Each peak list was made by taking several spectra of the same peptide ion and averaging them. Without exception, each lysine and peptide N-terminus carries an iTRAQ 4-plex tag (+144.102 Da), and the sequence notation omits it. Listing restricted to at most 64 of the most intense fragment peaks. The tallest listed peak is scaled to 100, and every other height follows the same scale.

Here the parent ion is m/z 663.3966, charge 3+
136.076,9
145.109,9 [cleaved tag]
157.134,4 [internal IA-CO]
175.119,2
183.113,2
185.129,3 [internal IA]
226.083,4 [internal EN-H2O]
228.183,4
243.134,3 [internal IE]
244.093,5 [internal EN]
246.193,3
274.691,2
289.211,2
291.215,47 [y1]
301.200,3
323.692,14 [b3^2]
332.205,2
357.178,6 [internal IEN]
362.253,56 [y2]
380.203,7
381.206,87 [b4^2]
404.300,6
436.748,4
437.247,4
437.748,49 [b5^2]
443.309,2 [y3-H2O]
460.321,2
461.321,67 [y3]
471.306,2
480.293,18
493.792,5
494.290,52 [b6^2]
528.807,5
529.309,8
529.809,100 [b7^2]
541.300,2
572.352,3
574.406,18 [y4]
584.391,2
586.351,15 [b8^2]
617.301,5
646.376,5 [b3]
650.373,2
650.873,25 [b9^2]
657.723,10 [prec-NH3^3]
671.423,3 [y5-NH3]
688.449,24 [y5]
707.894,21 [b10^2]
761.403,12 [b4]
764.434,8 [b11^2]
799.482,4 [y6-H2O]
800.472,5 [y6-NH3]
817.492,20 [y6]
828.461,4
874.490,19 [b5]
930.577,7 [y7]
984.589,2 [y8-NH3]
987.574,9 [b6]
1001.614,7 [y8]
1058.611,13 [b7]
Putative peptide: NKDDLIAIENIVAK, high, 99%
PTMs: only the fixed ones; Formula: C80[13C]9H154N21[15N]3O26; Calculated monoisotopic mass: 1987.1679 Da; Explained intensity: 87%; Cleavages seen: 11 of 13

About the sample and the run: The sample was obtained from Plasmodium falciparum. Precursors were fragmented using HCD.